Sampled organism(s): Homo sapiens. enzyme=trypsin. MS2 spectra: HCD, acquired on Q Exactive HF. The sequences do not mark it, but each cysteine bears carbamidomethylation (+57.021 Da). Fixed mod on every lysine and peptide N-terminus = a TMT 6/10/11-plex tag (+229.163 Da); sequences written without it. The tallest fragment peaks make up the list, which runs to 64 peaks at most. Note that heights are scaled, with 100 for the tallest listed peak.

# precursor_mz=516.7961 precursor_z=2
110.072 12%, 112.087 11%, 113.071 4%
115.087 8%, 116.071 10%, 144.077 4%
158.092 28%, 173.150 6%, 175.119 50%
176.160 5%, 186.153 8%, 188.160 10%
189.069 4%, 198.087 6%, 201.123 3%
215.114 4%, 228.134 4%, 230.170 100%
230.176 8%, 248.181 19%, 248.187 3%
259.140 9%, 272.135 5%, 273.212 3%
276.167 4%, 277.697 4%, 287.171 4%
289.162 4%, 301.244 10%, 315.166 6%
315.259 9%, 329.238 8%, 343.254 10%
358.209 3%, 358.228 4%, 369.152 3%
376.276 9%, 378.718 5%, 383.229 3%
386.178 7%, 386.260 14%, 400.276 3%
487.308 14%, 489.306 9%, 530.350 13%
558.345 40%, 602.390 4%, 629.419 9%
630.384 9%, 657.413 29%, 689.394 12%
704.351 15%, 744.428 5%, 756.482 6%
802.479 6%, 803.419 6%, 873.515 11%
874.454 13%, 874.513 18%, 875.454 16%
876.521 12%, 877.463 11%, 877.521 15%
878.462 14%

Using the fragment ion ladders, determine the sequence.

For precursor m/z 516.7961 and charge 2+: neutral mass 1031.578 Da.

Stepping through the y ions from the C-terminus, beginning from water plus a proton (19.018):
y1 175.119: +156.101 = R
y? 289.162: +114.043 = a mass that would fit N, or G + G
y? 704.351: +415.189 = an unread stretch
MH+ - last y ion: 328.23 = V with the terminal +229.16

In the b series, reading runs from the N-terminus and begins at a proton (1.007):
b1 329.238: +328.231 = V with the terminal +229.16
b2 386.260: +57.022 = G
b4 630.384: +244.124 = a gap that could be F + P, or L/I + M
b5 744.428: +114.044 = N
MH+ - H2O - last b ion: 270.15 = a gap that could be N + R

The steps fix VG[gap 244.124]N[gap 114.043]R, where a mass stands for residues that they leave open.

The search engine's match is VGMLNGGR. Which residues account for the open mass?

244.124: ML, 244.125 by calculation
114.043: GG, 114.043 by calculation
Peptide mass: 1031.575 Da (calculated).

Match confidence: almost certain, 98%
Interpreted peaks:
112.087 → imm(R-NH3)
158.092 → y1-NH3+
175.119 → y1+
215.114 → y2-NH3+
230.170 → tag ion
272.135 → y3-NH3+
289.162 → y3+
301.244 → a1+
329.238 → b1+
386.178 → y4-NH3+
386.260 → b2+
489.306 → a3+
602.390 → a4+
630.384 → b4+
704.351 → y7+
744.428 → b5+
Probably mixed in: LGSAVVTR, charge 2, m/z 516.32; its peaks: y2+ 276.167, b2+ 400.276, b3+ 487.308, b4+ 558.345, b5+ 657.413, y7+ 689.394, b6+ 756.482